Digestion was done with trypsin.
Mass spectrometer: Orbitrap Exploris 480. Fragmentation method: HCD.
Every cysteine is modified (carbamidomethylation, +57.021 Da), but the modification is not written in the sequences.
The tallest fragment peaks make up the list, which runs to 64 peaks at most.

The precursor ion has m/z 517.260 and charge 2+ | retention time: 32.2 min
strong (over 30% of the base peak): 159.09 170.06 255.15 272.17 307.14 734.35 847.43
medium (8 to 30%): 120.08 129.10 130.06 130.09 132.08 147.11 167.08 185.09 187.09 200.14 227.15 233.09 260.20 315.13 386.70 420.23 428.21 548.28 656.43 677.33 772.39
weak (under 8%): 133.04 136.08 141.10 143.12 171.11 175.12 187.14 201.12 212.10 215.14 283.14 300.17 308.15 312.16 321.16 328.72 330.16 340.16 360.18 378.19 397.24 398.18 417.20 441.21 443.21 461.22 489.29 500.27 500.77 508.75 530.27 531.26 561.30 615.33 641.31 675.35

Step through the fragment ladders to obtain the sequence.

Neutral precursor mass: 1032.505 Da, from m/z 517.260 at charge 2+.

y series read C-terminus first; origin at water plus a proton (19.018):
y1 147.11: +128.09 = K
y2 307.14: +160.03 = C(+57.02)
y3 420.23: +113.09 = L/I
y4 548.28: +128.05 = Q
y5 677.33: +129.05 = E
y6 734.35: +57.02 = G
y7 847.43: +113.08 = L/I
Gap between the last y ion and the whole peptide (MH+): 186.08 = W

This spectrum was matched to WIGEQLCK, which has a computed mass of 1032.506 Da. The steps do not tell L from I, so the letters chosen there are not shown by the ladders.

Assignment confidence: 99%
Peaks accounted for:
- y1, 147.11
- y2, 307.14
- y3, 420.23
- y4, 548.28
- y5, 677.33
- y6, 734.35
- y7, 847.43
- b2, 300.17
- y1-H2O, 129.10
- y1-NH3, 130.09
- y4-H2O, 530.27
- y4-NH3, 531.26
- y5-H2O²⁺, 330.16
- a2, 272.17
- p-NH3²⁺, 508.75
- internal-IG-CO, 143.12
- internal-IG, 171.11
- internal-GEQ, 315.13
- internal-IGEQ, 428.21
- immonium C(cam), 133.04
- immonium W, 159.09